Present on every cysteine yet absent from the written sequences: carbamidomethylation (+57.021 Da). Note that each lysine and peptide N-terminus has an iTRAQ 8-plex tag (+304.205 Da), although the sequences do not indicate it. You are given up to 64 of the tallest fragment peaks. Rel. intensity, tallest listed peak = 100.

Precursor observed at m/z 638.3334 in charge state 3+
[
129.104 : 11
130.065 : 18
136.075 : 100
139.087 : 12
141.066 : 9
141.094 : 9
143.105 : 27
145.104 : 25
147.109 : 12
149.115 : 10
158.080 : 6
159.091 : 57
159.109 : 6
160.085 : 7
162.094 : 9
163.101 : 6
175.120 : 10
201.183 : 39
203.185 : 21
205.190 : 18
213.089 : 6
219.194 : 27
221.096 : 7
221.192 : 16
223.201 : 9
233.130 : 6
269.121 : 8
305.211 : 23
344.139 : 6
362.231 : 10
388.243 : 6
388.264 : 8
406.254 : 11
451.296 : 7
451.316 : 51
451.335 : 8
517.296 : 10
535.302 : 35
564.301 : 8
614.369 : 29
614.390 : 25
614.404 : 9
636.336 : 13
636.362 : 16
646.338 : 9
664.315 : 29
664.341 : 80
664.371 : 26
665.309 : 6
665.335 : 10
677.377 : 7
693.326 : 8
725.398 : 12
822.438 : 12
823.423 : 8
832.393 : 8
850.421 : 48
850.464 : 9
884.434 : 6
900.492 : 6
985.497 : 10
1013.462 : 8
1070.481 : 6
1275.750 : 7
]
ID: TEEWYGTQYK, very high
Matched intensity: 44% | Bond coverage: 7 of 9 | Protein's organism: Felis catus
Annotated peaks:
451.316  y1
614.390  y2
900.492  y5
406.254  b1
535.302  b2
664.341  b3
850.421  b4
517.296  b2-H2O
646.338  b3-H2O
636.362  a3
136.075  Y immonium
159.091  W immonium
305.211  tag ion

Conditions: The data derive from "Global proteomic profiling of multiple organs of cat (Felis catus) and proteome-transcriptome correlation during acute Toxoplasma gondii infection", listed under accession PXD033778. Taxon: Felis catus. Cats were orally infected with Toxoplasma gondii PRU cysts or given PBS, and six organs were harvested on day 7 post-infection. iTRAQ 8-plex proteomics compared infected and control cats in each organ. The digesting enzyme was trypsin. Mass spectrometer used: TripleTOF 5600.